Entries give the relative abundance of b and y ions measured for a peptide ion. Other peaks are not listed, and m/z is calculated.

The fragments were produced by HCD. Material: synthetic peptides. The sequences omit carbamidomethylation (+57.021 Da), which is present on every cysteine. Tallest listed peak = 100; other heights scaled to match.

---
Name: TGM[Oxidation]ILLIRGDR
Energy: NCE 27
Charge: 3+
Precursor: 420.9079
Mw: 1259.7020
mz_values: [159.076, 175.119, 252.138, 306.112, 308.680, 347.167, 365.222, 419.196, 421.764, 478.306, 532.280, 551.824, 580.334, 616.353]
intensity_values: [20, 13, 2, 11, 6, 2, 20, 2, 56, 100, 2, 69, 77, 2]
label: ["b(2)", "y(1)", "y(4)++", "b(3)", "y(5)++", "y(3)", "y(6)++", "b(4)", "y(7)++", "y(8)++", "b(5)", "y(9)++", "y(10)++", "y(5)"]

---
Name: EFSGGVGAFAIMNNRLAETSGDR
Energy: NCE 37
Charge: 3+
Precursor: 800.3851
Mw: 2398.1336
mz_values: [175.119, 277.118, 290.146, 347.167, 434.199, 535.247, 664.290, 682.323, 735.327, 738.865, 774.383, 847.918, 848.411, 883.436, 911.947, 961.481, 989.992, 1018.503, 1062.019]
intensity_values: [72, 9, 5, 18, 7, 15, 7, 18, 10, 14, 28, 34, 33, 18, 100, 13, 16, 23, 47]
label: ["y(1)", "b(2)", "y(2)", "y(3)", "y(4)", "y(5)", "y(6)", "y(12)++", "y(7)", "y(13)++", "y(14)++", "y(15)++", "y(8)", "y(16)++", "y(17)++", "y(18)++", "y(19)++", "y(20)++", "y(21)++"]

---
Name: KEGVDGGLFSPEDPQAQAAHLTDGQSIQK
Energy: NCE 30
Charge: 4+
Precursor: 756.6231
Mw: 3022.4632
mz_values: [147.113, 258.145, 275.171, 315.166, 378.698, 388.255, 414.235, 452.232, 475.287, 495.748, 529.262, 544.275, 563.796, 564.960, 586.283, 599.315, 603.303, 608.796, 634.833, 643.305, 646.317, 660.367, 678.668, 698.863, 707.678, 734.381, 756.389, 756.701, 775.394, 798.410, 846.937, 876.442, 903.457, 904.450, 968.972, 989.526, 990.489, 1017.498, 1061.014, 1126.585, 1134.548, 1197.622, 1216.584, 1268.659, 1331.611, 1396.718, 1467.755]
intensity_values: [4, 8, 8, 2, 1, 2, 2, 4, 5, 8, 6, 3, 4, 27, 2, 1, 4, 2, 3, 17, 1, 14, 74, 4, 16, 16, 100, 5, 6, 7, 86, 15, 34, 41, 12, 9, 36, 48, 10, 7, 1, 5, 2, 3, 8, 2, 1]
label: ["y(1)", "b(2)", "y(2)", "b(3)", "b(8)++", "y(3)", "b(4)", "b(9)++", "y(4)", "b(10)++", "b(5)", "b(11)++", "y(10)++", "y(16)+++", "b(6)", "y(11)++", "y(17)+++", "b(12)++", "y(12)++", "b(7)", "y(18)+++", "y(6)", "y(19)+++", "y(13)++", "y(20)+++", "y(14)++", "b(8)", "y(21)+++", "y(7)", "y(15)++", "y(16)++", "y(8)", "b(9)", "y(17)++", "y(18)++", "y(9)", "b(10)", "y(19)++", "y(20)++", "y(10)", "y(21)++", "y(11)", "b(12)", "y(12)", "b(13)", "y(13)", "y(14)"]

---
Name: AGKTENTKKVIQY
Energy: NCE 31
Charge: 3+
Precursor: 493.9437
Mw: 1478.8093
mz_values: [129.066, 182.081, 244.129, 257.161, 301.151, 310.140, 351.674, 358.208, 389.745, 415.722, 423.224, 479.769, 487.251, 497.290, 529.304, 561.811, 585.846, 601.294, 612.335, 649.875, 650.387, 676.383, 702.342, 704.893, 778.482, 830.437, 879.530, 958.532, 993.573, 1057.600, 1170.684]
intensity_values: [10, 100, 2, 11, 3, 12, 2, 10, 1, 2, 2, 12, 10, 3, 24, 4, 32, 5, 14, 16, 17, 6, 4, 10, 2, 4, 1, 2, 1, 2, 1]
label: ["b(2)", "y(1)", "b(5)++", "b(3)", "b(6)++", "y(2)", "b(7)++", "b(4)", "y(6)++", "b(8)++", "y(3)", "b(9)++", "b(5)", "y(8)++", "b(10)++", "y(9)++", "b(11)++", "b(6)", "y(10)++", "b(12)++", "y(5)", "y(11)++", "b(7)", "y(12)++", "y(6)", "b(8)", "y(7)", "b(9)", "y(8)", "b(10)", "b(11)"]

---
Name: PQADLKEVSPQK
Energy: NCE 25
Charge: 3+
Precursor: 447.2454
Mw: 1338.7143
mz_values: [147.113, 186.616, 226.119, 230.132, 275.171, 279.666, 297.156, 327.184, 344.187, 372.224, 391.706, 408.235, 412.183, 441.240, 459.256, 464.777, 484.756, 522.290, 525.267, 533.282, 557.809, 558.325, 597.312, 621.838, 653.362, 687.367, 782.404, 815.462, 881.473, 928.546, 968.505, 1043.573]
intensity_values: [12, 1, 28, 1, 2, 1, 6, 4, 1, 19, 14, 14, 78, 15, 22, 100, 6, 2, 16, 3, 25, 27, 5, 18, 5, 42, 1, 2, 1, 1, 2, 1]
label: ["y(1)", "y(3)++", "b(2)", "y(4)++", "y(2)", "y(5)++", "b(3)", "b(6)++", "y(6)++", "y(3)", "b(7)++", "y(7)++", "b(4)", "b(8)++", "y(4)", "y(8)++", "b(9)++", "y(9)++", "b(5)", "b(10)++", "y(10)++", "y(5)", "b(11)++", "y(11)++", "b(6)", "y(6)", "b(7)", "y(7)", "b(8)", "y(8)", "b(9)", "y(9)"]

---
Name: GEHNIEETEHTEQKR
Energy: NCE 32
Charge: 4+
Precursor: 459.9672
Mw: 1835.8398
mz_values: [175.119, 187.071, 216.140, 303.214, 324.130, 331.185, 340.654, 343.509, 399.714, 431.272, 438.173, 464.236, 514.760, 550.933, 551.257, 560.315, 579.281, 643.802, 661.363, 680.300, 798.422, 1028.512]
intensity_values: [31, 4, 5, 7, 32, 6, 6, 5, 65, 17, 100, 24, 74, 6, 63, 22, 93, 36, 62, 17, 26, 5]
label: ["y(1)", "b(2)", "y(3)++", "y(2)", "b(3)", "y(5)++", "b(6)++", "y(8)+++", "y(6)++", "y(3)", "b(4)", "y(7)++", "y(8)++", "y(13)+++", "b(5)", "y(4)", "y(9)++", "y(10)++", "y(5)", "b(6)", "y(6)", "y(8)"]

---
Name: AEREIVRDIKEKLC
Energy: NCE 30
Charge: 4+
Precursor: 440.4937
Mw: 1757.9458
mz_values: [179.048, 201.087, 243.619, 275.139, 292.133, 300.161, 323.842, 339.186, 357.188, 395.728, 404.235, 420.228, 425.248, 427.746, 447.249, 485.259, 489.947, 520.296, 527.642, 541.801, 549.270, 563.310, 580.826, 599.315, 605.849, 637.368, 670.370, 677.365, 698.383, 701.890, 734.418]
intensity_values: [9, 1, 1, 1, 4, 1, 1, 7, 1, 25, 1, 3, 1, 3, 1, 100, 2, 1, 3, 4, 13, 3, 1, 1, 2, 1, 1, 6, 1, 1, 1]
label: ["y(1)", "b(2)", "b(4)++", "y(4)++", "y(2)", "b(5)++", "b(8)+++", "y(5)++", "b(3)", "y(6)++", "b(10)+++", "y(3)", "y(10)+++", "b(7)++", "b(11)+++", "b(8)++", "b(12)+++", "y(12)+++", "b(13)+++", "b(9)++", "y(4)", "y(13)+++", "y(9)++", "b(5)", "b(10)++", "y(10)++", "b(11)++", "y(5)", "b(6)", "y(11)++", "b(12)++"]

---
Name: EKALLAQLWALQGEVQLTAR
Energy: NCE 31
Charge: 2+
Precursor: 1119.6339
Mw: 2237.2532
mz_values: [175.119, 246.156, 258.145, 329.182, 347.204, 442.266, 460.288, 555.350, 588.346, 626.387, 683.398, 687.415, 754.446, 816.457, 867.530, 873.479, 1001.537, 1053.609, 1114.621, 1124.646, 1185.659, 1237.730, 1365.789, 1371.738, 1484.822, 1612.881, 1683.918, 1797.002]
intensity_values: [17, 7, 21, 26, 15, 25, 12, 19, 14, 19, 6, 20, 24, 6, 33, 60, 57, 15, 56, 12, 79, 8, 6, 100, 37, 18, 22, 3]
label: ["y(1)", "y(2)", "b(2)", "b(3)", "y(3)", "b(4)", "y(4)", "b(5)", "y(5)", "b(6)", "b(12)++", "y(6)", "b(7)", "y(7)", "b(8)", "y(8)", "y(9)", "b(9)", "y(10)", "b(10)", "y(11)", "b(11)", "b(12)", "y(12)", "y(13)", "y(14)", "y(15)", "y(16)"]

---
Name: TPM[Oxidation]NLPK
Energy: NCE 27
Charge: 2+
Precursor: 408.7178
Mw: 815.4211
mz_values: [147.113, 199.108, 244.166, 309.668, 346.143, 357.250, 358.194, 460.186, 471.293, 573.270, 618.328, 670.323, 715.381]
intensity_values: [6, 5, 24, 2, 1, 2, 100, 4, 4, 9, 12, 1, 10]
label: ["y(1)", "b(2)", "y(2)", "y(5)++", "b(3)", "y(3)", "y(6)++", "b(4)", "y(4)", "b(5)", "y(5)", "b(6)", "y(6)"]